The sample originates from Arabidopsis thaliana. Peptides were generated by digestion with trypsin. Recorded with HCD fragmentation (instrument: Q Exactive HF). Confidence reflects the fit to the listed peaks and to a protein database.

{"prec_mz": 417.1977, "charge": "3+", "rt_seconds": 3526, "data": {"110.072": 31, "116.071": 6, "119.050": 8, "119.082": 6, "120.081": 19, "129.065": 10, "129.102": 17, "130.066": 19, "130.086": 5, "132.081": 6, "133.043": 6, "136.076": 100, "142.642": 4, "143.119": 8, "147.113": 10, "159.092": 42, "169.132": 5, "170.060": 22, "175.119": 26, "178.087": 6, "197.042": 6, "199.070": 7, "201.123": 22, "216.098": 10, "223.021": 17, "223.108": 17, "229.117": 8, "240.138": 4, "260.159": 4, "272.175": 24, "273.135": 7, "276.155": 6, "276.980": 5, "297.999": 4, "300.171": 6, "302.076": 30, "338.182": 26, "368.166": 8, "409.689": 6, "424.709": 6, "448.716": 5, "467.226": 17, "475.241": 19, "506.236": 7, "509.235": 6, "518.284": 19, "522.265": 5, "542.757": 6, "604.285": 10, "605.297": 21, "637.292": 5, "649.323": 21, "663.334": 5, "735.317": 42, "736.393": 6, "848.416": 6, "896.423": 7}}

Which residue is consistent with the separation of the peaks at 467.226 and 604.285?
The two peaks differ by 137.059; this matches histidine (H), residue mass 137.059.

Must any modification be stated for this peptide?
None to report.

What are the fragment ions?
y1 +R = 175.119; y2 +Y = 338.182; y3 +E = 467.226; y4 +H = 604.285; y5++ +M = 368.166; y6 +I = 848.416; y6++ = 424.709; b2 +TN = 216.098; y7-NH3++ = 509.235; b2-NH3 = 199.070; internal WI-CO = 272.175; internal WI = 300.171; imm H = 110.072; imm Y = 136.076; imm W = 159.092

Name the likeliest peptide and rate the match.
TNWIMHEYR (confidence 99%)

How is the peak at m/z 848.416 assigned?
That's y6 at m/z 848.416, in other words the last 6 residues (IMHEYR), charge 1+.